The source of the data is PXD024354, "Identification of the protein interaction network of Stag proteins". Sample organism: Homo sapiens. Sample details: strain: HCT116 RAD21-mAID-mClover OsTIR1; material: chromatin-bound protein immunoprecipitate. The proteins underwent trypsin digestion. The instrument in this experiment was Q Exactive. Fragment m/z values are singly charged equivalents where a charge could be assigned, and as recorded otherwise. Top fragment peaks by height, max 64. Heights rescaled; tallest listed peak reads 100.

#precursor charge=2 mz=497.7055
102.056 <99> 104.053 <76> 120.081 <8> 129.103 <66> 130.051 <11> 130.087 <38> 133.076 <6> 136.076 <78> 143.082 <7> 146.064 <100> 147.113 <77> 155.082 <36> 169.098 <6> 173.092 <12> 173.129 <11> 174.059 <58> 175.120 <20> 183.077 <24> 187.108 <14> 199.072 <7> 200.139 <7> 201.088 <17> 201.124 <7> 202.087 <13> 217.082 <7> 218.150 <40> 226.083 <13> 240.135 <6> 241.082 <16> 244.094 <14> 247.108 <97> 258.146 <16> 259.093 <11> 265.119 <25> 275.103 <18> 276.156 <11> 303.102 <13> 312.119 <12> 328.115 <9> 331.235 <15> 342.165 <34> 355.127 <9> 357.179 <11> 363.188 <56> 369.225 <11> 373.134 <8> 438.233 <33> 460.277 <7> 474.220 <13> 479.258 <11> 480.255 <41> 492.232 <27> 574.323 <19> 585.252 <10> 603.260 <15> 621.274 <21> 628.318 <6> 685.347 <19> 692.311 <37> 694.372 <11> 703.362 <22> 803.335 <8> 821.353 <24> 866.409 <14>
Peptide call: [Acetyl]-MEAEESEK
Reliability: near certain
Error: +0.4 ppm; Bonds covered: 7 of 7; Protein: Activator of basal transcription 1 (ABT1, Q9ULW3); Taxon: Homo sapiens; Precursor neutral mass: 993.396 Da; Residues whose order the peaks leave open: none
Fragment assignments:
* 147.11 = y(1)
* 276.16 = y(2)
* 363.19 = y(3)
* 492.23 = y(4)
* 621.27 = y(5)
* 692.31 = y(6)
* 821.35 = y(7)
* 174.06 = b(1)
* 303.10 = b(2)
* 129.10 = y(1)-H2O
* 130.09 = y(1)-NH3
* 258.15 = y(2)-H2O
* 474.22 = y(4)-H2O
* 603.26 = y(5)-H2O
* 146.06 = a(1)
* 102.06 = imm E
* 104.05 = imm M